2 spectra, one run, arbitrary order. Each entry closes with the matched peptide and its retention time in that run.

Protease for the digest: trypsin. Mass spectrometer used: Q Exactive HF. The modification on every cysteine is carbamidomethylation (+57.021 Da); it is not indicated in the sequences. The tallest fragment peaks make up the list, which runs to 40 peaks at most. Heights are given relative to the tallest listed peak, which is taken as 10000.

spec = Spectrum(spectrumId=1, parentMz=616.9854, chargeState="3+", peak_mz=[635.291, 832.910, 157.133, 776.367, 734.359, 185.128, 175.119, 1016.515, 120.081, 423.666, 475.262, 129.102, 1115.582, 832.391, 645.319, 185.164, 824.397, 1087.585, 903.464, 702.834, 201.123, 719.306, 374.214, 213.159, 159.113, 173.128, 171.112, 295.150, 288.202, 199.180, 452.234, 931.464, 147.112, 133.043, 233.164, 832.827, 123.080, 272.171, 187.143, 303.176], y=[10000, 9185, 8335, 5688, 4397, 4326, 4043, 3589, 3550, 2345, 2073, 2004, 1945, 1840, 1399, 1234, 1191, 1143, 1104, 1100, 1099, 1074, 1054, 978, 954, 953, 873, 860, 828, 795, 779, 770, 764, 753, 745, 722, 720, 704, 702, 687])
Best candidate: AIIFDRDANVVCTAQR
Certainty: confident, 99%
Labelled peaks: [(120.081, "imm(F)"), (133.043, "imm(C(cam))"), (157.133, "a2"), (175.119, "y1"), (185.128, "b2"), (303.176, "y2"), (374.214, "y3"), (475.262, "y4"), (635.291, "y5"), (645.319, "y11++"), (702.834, "y12++"), (734.359, "y6"), (776.367, "y13++"), (824.397, "y14-NH3++"), (832.910, "y14++"), (1016.515, "b9"), (1087.585, "a10"), (1115.582, "b10")]
Recorded at 65.1 min

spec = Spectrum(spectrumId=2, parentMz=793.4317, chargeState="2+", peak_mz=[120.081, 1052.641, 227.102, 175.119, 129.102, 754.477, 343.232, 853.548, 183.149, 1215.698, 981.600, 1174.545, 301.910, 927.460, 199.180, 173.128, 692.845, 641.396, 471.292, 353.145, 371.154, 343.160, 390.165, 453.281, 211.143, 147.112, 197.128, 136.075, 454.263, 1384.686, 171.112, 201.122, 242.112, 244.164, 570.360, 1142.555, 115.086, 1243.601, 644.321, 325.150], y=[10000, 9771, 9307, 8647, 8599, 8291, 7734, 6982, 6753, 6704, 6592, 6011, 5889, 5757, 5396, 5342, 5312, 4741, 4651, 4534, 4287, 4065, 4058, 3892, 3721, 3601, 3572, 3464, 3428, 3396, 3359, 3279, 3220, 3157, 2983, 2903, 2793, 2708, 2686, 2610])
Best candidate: SGPEYAQVLAVQPVK
Certainty: confident, 99%
Labelled peaks: [(129.102, "y1-H2O"), (136.075, "imm(Y)"), (147.112, "y1"), (171.112, "AV internal"), (197.128, "PV internal"), (227.102, "PE internal"), (242.112, "b3"), (343.160, "a4"), (343.232, "y3"), (353.145, "b4-H2O"), (371.154, "b4"), (390.165, "PEY internal"), (453.281, "y4-H2O"), (454.263, "y4-NH3"), (471.292, "y4"), (570.360, "y5"), (641.396, "y6"), (754.477, "y7"), (853.548, "y8"), (927.460, "b9-H2O"), (981.600, "y9"), (1052.641, "y10"), (1215.698, "y11")]
Recorded at 79.5 min